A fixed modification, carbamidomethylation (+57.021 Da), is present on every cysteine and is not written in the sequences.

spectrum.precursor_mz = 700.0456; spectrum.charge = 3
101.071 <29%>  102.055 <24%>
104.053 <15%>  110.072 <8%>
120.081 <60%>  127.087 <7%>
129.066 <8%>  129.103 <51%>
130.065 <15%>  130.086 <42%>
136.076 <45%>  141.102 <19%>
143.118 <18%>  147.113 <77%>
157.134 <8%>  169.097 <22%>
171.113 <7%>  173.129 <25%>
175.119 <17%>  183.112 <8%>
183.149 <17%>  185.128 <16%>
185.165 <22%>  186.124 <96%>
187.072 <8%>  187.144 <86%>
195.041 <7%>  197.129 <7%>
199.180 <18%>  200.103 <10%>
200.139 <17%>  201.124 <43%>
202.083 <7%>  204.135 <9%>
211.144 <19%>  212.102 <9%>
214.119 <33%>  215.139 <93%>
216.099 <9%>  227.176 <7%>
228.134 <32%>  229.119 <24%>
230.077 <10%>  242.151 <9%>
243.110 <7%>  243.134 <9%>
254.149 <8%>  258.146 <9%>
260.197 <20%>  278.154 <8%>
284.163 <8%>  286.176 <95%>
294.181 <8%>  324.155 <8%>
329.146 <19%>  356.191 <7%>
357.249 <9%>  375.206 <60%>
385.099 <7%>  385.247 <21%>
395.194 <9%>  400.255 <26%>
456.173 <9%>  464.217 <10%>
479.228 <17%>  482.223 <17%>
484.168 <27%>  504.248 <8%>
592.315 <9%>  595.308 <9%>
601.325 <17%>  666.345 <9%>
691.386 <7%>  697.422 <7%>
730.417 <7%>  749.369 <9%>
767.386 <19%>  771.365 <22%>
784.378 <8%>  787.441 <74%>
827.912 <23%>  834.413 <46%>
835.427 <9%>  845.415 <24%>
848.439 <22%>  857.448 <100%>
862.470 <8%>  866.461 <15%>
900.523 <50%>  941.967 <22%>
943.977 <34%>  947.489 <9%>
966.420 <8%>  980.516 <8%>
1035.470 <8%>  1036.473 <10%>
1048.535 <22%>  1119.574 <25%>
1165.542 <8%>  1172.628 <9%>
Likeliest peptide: TLAVPPEASIATLNQLCATK
Chance of being right: 0.99
Modified residues: only the fixed ones
Chemical formula: C91H156N24O30S
Theoretical neutral mass: 2097.1140 Da
Intensity explained: 38%
Cleavages seen: 11 of 19
Neutral mass: 2097.115 Da
Order not fixed by the main ion series: T1-L2, P5-S9, N14-Q15, C17-T19
Annotation: 101.071 immonium Q | 102.055 immonium E | 129.103 y1-H2O | 130.086 y1-NH3 | 147.113 y1 | 187.144 a2 | 197.129 b2-H2O | 215.139 b2 | 286.176 b3 | 294.181 int. VPP | 324.155 int. PPE | 356.191 int. LNQ | 357.249 a4 | 385.247 b4 | 395.194 int. PPEA | 479.228 y4 | 482.223 int. PPEAS | 592.315 y5 | 595.308 int. PPEASI | 834.413 y7 | 857.448 y16(2+) | 866.461 b9 | 947.489 y8 | 1048.535 y9 | 1119.574 y10

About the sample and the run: Taxon: Homo sapiens. Recorded for this sample: material: cell line; strain: IOSE7675. Cleaved with trypsin. Ions fragmented via HCD.